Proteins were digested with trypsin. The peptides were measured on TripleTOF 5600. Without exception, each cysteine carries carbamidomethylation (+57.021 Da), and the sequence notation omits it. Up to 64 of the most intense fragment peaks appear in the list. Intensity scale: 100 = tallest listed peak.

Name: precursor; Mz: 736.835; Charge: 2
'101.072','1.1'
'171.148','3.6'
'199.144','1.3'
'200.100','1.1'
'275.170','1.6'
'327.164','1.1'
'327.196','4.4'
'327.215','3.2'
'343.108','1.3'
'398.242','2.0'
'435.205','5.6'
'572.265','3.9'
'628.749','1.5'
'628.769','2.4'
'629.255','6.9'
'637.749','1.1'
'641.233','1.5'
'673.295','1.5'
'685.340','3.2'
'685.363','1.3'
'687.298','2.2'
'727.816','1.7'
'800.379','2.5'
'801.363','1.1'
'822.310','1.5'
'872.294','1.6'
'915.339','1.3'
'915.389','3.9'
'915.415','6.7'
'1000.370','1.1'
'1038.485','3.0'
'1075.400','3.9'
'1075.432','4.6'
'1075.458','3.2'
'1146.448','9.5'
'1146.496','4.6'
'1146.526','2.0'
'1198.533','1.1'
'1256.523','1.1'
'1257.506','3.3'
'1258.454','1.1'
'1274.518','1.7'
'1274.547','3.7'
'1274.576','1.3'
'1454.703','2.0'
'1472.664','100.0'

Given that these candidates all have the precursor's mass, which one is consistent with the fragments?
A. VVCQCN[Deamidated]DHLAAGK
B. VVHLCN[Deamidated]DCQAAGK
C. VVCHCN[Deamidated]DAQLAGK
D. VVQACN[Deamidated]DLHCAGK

Which one? D, VVQACN[Deamidated]DLHCAGK. Series b and y, matched ions: 6 for A, 6 for B, 6 for C and 17 for D.

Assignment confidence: 99%
Fragment assignments:
* 101.072 = imm. Q
* 171.148 = a2
* 199.144 = b2
* 275.170 = y3
* 327.196 = b3
* 398.242 = b4
* 435.205 = y4
* 572.265 = y5
* 628.769 = y11-H2O++
* 629.255 = y11-NH3++
* 637.749 = y11++
* 673.295 = b6
* 685.340 = y6
* 687.298 = y12++
* 727.816 = prec-H2O++
* 800.379 = y7
* 915.389 = y8
* 1038.485 = b9
* 1075.432 = y9
* 1146.448 = y10
* 1198.533 = b10
* 1256.523 = y11-H2O
* 1257.506 = y11-NH3
* 1274.518 = y11
* 1472.664 = prec